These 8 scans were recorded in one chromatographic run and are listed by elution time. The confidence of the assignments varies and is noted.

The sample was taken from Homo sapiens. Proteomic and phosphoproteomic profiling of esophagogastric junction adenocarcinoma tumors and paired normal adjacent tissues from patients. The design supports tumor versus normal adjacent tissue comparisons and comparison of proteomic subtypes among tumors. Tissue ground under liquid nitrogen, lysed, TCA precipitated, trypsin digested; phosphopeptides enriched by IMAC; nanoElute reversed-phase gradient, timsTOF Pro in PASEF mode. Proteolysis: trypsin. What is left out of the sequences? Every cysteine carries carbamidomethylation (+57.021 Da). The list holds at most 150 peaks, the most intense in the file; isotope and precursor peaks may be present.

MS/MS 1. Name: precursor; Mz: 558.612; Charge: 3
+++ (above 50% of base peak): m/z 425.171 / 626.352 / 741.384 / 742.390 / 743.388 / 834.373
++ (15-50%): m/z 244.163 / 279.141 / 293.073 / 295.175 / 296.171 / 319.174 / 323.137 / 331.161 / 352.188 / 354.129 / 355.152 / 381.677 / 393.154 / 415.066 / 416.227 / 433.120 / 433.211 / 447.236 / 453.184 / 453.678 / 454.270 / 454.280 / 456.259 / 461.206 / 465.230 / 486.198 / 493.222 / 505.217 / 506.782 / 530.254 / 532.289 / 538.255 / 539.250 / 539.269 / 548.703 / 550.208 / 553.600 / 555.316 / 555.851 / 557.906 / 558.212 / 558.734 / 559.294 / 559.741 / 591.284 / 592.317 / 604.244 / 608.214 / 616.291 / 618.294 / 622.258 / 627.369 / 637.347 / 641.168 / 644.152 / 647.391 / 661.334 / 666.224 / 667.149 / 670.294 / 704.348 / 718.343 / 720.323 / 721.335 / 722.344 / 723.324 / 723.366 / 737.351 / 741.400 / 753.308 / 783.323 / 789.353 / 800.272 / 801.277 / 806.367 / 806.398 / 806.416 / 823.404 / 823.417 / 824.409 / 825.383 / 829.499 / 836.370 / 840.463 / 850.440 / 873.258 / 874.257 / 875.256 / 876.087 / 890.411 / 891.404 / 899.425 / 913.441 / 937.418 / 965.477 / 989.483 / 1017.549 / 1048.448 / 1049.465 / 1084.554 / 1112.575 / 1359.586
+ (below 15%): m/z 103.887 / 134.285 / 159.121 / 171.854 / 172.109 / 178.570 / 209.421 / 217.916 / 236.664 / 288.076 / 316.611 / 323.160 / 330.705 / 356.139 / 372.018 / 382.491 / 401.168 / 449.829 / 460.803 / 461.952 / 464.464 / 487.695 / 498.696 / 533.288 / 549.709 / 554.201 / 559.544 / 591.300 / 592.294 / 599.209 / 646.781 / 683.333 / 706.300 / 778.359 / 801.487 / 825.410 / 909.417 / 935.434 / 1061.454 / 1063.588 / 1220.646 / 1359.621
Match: DGT[-18.0106]HVVENVDATHIGK (prob. 0.45); or D[-18.0106]GTHVVENVDATHIGK (prob. 0.40)
Positional isomers that this scan does not fully resolve.
Organism: Homo sapiens
What each peak is (first sequence):
m/z 393.154: b(4)
m/z 454.280: y(4)
m/z 555.316: y(5)
m/z 591.284: b(6)
m/z 626.352: y(6)
m/z 670.294: b(13)-18^2
m/z 720.323: b(7)
m/z 723.366: y(7)-18
m/z 741.384: y(7)
m/z 742.390: y(14)-18^2
m/z 823.417: y(8)-17
m/z 834.373: b(8)
m/z 840.463: y(8)
m/z 1048.448: b(10)

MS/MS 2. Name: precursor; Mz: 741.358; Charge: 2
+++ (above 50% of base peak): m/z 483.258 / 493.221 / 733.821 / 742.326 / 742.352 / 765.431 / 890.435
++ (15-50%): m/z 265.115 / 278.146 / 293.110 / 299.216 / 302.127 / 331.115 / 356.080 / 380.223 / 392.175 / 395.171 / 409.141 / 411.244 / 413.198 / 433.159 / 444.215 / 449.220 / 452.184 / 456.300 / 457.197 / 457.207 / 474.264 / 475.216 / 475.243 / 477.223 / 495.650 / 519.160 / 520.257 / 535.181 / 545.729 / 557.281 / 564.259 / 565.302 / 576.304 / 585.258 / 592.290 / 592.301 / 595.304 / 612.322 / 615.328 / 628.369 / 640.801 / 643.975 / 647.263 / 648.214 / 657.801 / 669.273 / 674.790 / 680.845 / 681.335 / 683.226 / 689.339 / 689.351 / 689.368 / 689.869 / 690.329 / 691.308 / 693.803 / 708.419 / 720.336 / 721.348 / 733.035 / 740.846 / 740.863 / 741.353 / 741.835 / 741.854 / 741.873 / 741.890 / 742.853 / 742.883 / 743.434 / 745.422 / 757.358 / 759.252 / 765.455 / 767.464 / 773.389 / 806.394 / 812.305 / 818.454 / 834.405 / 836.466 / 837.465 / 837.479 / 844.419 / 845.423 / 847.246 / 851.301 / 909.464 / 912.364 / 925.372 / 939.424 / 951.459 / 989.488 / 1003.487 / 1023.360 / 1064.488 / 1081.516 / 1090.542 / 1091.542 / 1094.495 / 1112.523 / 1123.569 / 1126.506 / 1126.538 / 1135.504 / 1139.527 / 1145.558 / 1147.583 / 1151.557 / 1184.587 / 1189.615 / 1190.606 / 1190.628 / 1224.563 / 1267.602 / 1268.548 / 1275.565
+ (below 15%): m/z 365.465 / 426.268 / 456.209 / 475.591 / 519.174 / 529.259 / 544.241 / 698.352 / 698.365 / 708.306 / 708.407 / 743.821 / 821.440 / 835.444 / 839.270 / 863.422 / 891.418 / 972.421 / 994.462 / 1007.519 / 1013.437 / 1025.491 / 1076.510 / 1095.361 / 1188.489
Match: YEVTVSNQ[+0.9840]GQSLR (prob. 0.30); or YEVTVSNQGQ[+0.9840]SLR (prob. 0.15)
Positional isomers that this scan does not fully resolve.
What each peak is (first sequence):
m/z 265.115: a(2)
m/z 293.110: b(2)
m/z 392.175: b(3)
m/z 475.216: b(4)-18
m/z 493.221: b(4)
m/z 592.301: b(5)
m/z 595.304: y(11)^2
m/z 689.351: y(6)
m/z 741.353: p^2
m/z 890.435: y(8)
m/z 989.488: y(9)
m/z 1090.542: y(10)
m/z 1091.542: y(10) iso1
m/z 1189.615: y(11)
m/z 1190.628: y(11) iso1

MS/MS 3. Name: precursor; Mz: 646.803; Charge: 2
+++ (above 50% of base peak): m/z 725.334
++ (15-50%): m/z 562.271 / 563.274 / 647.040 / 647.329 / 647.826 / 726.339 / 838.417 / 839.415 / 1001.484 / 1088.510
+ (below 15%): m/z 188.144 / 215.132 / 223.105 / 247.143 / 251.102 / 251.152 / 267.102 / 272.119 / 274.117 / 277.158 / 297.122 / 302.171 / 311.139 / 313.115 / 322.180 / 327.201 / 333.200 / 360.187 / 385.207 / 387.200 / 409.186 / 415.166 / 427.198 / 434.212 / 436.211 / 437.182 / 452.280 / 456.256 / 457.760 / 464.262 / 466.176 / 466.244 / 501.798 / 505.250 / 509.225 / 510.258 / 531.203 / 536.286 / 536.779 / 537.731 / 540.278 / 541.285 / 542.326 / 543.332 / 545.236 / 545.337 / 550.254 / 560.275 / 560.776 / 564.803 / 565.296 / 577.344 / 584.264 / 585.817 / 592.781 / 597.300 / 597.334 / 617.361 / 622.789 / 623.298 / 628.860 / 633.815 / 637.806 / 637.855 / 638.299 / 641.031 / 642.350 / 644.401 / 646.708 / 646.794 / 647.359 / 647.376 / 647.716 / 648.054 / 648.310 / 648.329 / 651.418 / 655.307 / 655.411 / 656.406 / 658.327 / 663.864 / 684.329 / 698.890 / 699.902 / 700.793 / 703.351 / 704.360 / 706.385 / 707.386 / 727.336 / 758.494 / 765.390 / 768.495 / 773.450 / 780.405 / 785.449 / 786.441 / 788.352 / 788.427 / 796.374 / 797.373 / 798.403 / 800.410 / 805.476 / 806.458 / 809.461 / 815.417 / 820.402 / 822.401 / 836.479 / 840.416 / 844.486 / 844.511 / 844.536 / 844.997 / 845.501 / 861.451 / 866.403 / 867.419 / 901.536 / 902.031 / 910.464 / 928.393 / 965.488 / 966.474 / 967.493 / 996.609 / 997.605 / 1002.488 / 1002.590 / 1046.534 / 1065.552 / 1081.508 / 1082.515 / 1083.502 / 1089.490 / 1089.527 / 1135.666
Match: GFSYLYGAW[+15.9949]GR (prob. 0.70)
What each peak is:
m/z 223.105: int(SY-28)
m/z 251.102: int(SY)
m/z 274.117: b(3)-18
m/z 434.212: y(3)
m/z 437.182: b(4)-18
m/z 505.250: y(4)
m/z 562.271: y(5)
m/z 563.274: y(5) iso1
m/z 725.334: y(6)
m/z 726.339: y(6) iso1
m/z 727.336: y(6) iso2
m/z 788.352: b(7)
m/z 838.417: y(7)
m/z 839.415: y(7) iso1
m/z 840.416: y(7) iso2
m/z 1001.484: y(8)
m/z 1002.488: y(8) iso1
m/z 1088.510: y(9)

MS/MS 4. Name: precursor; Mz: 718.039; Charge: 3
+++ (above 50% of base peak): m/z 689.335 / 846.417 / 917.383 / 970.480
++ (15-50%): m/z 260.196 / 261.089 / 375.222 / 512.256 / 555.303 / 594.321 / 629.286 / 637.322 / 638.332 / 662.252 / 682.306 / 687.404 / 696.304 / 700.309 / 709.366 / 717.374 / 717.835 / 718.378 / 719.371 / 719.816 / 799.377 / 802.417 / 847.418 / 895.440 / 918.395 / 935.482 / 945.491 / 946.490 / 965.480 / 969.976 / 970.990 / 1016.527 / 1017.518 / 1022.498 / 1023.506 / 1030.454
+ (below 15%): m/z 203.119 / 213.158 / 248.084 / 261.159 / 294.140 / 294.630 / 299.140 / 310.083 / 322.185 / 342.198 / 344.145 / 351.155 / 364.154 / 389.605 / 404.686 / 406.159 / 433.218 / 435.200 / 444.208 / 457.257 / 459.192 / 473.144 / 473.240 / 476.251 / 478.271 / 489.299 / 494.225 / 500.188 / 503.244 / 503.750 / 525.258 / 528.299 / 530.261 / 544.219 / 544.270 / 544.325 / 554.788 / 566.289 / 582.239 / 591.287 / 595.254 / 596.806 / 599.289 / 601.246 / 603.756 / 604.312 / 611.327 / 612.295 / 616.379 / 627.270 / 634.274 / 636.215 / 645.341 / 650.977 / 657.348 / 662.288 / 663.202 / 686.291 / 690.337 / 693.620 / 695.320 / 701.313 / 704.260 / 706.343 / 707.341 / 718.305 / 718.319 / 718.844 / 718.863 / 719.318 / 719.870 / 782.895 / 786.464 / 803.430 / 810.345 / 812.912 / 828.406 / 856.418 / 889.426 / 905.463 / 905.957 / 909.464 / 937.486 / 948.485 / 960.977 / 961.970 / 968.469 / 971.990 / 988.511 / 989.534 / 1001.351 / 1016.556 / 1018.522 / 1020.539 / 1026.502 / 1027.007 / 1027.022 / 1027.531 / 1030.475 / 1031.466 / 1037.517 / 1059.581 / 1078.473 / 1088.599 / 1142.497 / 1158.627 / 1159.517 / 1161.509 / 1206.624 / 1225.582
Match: VIEVSHWGNIAVEENVDLK as its M+1 isotope (prob. 0.90)
Formula: C96H151N25O31
Matched intensity: 27%
Bonds covered: 10 of 18
Organism: Homo sapiens
Order taken from the database: V4-S5, H6-N9, E13-V16, L18-K19
What each peak is:
m/z 213.158: b(2)
m/z 260.196: y(2)
m/z 342.198: b(3)
m/z 375.222: y(3)
m/z 457.257: y(4)-17
m/z 473.240: y(8)^2
m/z 503.244: b(9)-17^2
m/z 503.750: b(9)-17^2 iso1
m/z 528.299: b(5)
m/z 709.366: b(13)-17^2
m/z 828.406: y(7)-18
m/z 846.417: y(7)
m/z 847.418: y(7) iso1
m/z 905.463: y(16)^2
m/z 905.957: y(16)^2 iso1
m/z 945.491: y(8)
m/z 946.490: y(8) iso1
m/z 960.977: y(17)-18^2
m/z 969.976: y(17)^2
m/z 970.480: y(17)^2 iso1
m/z 970.990: y(17)^2 iso2
m/z 1016.527: y(9)
m/z 1017.518: y(18)-18^2
m/z 1022.498: b(9)
m/z 1023.506: b(9) iso1
m/z 1026.502: y(18)^2
m/z 1027.007: y(18)^2 iso1
m/z 1206.624: b(11)

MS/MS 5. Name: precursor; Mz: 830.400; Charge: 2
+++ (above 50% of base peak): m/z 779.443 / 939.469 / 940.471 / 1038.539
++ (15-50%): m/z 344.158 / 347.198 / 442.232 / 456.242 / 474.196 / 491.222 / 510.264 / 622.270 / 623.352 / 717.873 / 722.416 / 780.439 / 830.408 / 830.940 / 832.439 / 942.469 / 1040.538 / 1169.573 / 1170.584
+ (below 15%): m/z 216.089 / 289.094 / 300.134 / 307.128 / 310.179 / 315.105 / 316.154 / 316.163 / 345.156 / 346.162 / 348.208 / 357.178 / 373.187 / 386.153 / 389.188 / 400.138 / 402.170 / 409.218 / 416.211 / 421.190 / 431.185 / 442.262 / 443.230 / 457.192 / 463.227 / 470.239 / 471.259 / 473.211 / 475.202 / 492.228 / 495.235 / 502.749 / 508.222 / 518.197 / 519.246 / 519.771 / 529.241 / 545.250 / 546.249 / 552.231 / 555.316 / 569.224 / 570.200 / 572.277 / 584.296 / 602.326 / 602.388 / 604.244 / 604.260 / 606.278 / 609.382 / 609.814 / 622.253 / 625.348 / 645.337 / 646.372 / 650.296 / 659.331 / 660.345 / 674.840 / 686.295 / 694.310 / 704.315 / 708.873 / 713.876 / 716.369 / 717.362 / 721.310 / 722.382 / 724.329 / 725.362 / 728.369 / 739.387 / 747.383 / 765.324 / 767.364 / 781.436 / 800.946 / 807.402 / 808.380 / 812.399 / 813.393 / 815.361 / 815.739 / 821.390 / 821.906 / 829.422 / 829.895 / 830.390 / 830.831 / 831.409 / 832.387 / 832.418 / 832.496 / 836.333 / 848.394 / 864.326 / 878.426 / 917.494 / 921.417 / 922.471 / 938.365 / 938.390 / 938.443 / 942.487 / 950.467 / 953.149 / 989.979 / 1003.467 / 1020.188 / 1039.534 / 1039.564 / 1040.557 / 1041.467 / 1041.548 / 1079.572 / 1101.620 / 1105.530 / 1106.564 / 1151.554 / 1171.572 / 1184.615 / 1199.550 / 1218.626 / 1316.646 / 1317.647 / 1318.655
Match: ASNAFMVCGVLYATR (prob. 0.99)
Formula: C72H114N20O21S2
Matched intensity: 45%
Bonds covered: 9 of 14
Organism: Homo sapiens
Specificity: one end was not made by the enzyme
Order taken from the database: A1-A4, A13-R15
What each peak is:
m/z 316.163: a(4)
m/z 344.158: b(4)
m/z 347.198: y(3)
m/z 463.227: a(5)
m/z 470.239: y(8)^2
m/z 473.211: b(5)-18
m/z 474.196: b(5)-17
m/z 475.202: b(5)-17 iso1
m/z 491.222: b(5)
m/z 492.228: b(5) iso1
m/z 510.264: y(4)
m/z 519.771: y(9)^2
m/z 604.260: b(6)-18
m/z 622.270: b(6)
m/z 623.352: y(5)
m/z 704.315: b(7)-17
m/z 722.416: y(6)
m/z 779.443: y(7)
m/z 821.390: p-18^2
m/z 821.906: p-17^2
m/z 864.326: b(8)-17
m/z 938.390: b(9)
m/z 939.469: y(8)
m/z 940.471: y(8) iso1
m/z 1038.539: y(9)
m/z 1039.534: y(9) iso1
m/z 1040.538: y(9) iso2
m/z 1041.548: y(9) iso3
m/z 1151.554: y(10)-18
m/z 1169.573: y(10)
m/z 1170.584: y(10) iso1
m/z 1316.646: y(11)
m/z 1317.647: y(11) iso1
m/z 1318.655: y(11) iso2

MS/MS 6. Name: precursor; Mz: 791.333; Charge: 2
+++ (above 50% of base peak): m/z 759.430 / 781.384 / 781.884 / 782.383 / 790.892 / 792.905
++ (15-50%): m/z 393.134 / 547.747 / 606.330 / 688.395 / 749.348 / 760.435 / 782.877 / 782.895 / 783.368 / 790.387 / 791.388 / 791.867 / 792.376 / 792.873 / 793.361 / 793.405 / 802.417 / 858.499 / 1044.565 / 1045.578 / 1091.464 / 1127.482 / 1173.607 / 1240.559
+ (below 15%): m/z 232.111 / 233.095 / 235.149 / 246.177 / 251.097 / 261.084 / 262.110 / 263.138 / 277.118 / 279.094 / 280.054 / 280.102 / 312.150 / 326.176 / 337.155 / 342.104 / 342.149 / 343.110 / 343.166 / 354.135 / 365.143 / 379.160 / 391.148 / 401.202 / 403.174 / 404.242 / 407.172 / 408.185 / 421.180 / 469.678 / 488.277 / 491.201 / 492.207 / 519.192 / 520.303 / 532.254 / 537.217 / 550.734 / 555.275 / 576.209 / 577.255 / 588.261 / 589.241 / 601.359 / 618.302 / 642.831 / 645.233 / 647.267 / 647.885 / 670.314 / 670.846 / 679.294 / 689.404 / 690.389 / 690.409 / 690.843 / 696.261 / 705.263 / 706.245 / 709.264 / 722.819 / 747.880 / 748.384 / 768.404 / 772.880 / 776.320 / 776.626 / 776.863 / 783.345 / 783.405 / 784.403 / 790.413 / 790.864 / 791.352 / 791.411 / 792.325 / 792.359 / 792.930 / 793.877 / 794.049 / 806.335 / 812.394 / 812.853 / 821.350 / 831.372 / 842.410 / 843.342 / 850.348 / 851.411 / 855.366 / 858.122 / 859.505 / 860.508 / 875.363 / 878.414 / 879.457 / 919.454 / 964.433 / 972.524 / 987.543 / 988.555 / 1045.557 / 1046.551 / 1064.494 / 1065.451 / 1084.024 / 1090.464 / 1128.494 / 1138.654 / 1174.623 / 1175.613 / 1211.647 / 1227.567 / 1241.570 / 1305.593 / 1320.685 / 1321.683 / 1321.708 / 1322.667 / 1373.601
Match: DYNVYTHSFLCY (prob. 0.55)
What each peak is:
m/z 251.097: a(2)
m/z 261.084: b(2)-18
m/z 279.094: b(2)
m/z 365.143: a(3)
m/z 393.134: b(3)
m/z 875.363: b(7)-18
m/z 1090.464: y(8)
m/z 1127.482: b(9)
m/z 1128.494: b(9) iso1
m/z 1240.559: b(10)
m/z 1241.570: b(10) iso1

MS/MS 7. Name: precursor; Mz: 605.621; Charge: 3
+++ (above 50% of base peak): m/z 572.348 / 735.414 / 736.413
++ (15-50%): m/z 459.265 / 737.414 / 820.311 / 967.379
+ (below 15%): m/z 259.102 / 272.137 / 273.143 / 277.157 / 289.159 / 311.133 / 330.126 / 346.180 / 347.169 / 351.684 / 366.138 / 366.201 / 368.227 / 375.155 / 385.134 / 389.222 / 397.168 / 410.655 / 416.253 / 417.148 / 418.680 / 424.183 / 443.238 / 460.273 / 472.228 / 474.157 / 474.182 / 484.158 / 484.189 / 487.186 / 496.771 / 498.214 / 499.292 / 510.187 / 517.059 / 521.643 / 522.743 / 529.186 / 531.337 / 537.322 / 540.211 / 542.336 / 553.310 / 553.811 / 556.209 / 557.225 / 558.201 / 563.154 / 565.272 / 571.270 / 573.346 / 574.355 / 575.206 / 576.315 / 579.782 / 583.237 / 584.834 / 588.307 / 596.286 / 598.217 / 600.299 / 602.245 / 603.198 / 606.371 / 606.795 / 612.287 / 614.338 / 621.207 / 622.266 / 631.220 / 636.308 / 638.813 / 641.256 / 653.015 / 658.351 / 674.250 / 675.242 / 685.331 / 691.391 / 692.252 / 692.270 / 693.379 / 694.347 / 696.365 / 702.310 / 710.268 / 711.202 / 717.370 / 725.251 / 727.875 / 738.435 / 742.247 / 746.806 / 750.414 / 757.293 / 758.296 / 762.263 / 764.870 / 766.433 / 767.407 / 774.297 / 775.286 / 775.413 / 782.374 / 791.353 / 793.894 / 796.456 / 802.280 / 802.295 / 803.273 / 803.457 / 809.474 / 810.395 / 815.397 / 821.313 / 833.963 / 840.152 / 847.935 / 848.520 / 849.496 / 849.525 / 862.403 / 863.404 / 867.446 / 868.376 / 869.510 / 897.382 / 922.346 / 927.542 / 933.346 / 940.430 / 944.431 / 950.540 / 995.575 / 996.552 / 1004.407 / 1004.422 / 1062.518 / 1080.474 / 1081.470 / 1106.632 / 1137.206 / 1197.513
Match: W[+31.9898]GTDEAQFIYILGNR (prob. 0.85)
Formula: C82H119N21O26
Matched intensity: 42%
Bonds covered: 9 of 14
Organism: Homo sapiens
Order taken from the database: W1-E5, N14-R15
What each peak is:
m/z 272.137: y(2)-17
m/z 289.159: y(2)
m/z 346.180: y(3)
m/z 347.169: int(AQF)
m/z 459.265: y(4)
m/z 460.273: y(4) iso1
m/z 474.157: b(4)-18
m/z 572.348: y(5)
m/z 573.346: y(5) iso1
m/z 603.198: b(5)-18
m/z 621.207: b(5)
m/z 674.250: b(6)-18
m/z 692.252: b(6)
m/z 735.414: y(6)
m/z 736.413: y(6) iso1
m/z 737.414: y(6) iso2
m/z 802.295: b(7)-18
m/z 803.273: b(7)-17
m/z 820.311: b(7)
m/z 821.313: b(7) iso1
m/z 967.379: b(8)
m/z 995.575: y(8)
m/z 1080.474: b(9)
m/z 1081.470: b(9) iso1

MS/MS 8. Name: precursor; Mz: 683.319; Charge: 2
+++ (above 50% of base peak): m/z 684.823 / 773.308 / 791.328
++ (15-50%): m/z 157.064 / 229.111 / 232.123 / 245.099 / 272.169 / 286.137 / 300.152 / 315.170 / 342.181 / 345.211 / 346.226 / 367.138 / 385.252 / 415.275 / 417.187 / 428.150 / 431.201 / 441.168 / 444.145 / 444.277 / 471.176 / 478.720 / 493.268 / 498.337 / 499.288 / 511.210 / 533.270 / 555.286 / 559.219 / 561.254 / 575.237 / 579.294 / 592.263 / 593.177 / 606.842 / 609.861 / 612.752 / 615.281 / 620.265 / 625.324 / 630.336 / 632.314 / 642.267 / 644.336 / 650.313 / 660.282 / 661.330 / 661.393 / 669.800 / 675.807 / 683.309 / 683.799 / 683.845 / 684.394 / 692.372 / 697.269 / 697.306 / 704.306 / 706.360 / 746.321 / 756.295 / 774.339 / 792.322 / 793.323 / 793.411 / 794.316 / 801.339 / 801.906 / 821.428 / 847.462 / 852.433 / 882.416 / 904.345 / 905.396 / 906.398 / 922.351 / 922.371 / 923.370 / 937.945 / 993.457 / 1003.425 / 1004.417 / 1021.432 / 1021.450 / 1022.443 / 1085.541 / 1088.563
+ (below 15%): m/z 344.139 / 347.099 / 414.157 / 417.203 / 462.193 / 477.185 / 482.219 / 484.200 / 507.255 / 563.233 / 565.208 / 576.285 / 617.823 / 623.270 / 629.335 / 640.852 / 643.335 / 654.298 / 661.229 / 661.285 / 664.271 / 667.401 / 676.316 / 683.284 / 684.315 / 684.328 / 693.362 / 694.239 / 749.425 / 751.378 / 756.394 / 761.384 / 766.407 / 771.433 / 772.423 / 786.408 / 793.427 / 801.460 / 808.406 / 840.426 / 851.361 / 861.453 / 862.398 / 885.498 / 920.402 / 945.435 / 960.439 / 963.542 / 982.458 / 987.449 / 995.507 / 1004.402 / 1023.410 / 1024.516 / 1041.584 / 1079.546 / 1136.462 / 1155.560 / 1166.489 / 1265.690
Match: DLDSQTMMVLVN (prob. 0.30)
What each peak is:
m/z 344.139: b(3)
m/z 345.211: y(3)
m/z 444.277: y(4)
m/z 642.267: b(6)-18
m/z 660.282: b(6)
m/z 661.285: b(6) iso1
m/z 706.360: y(6)
m/z 773.308: b(7)-18
m/z 791.328: b(7)
m/z 904.345: b(8)-18
m/z 922.371: b(8)
m/z 1003.425: b(9)-18
m/z 1004.417: b(9)-17
m/z 1021.432: b(9)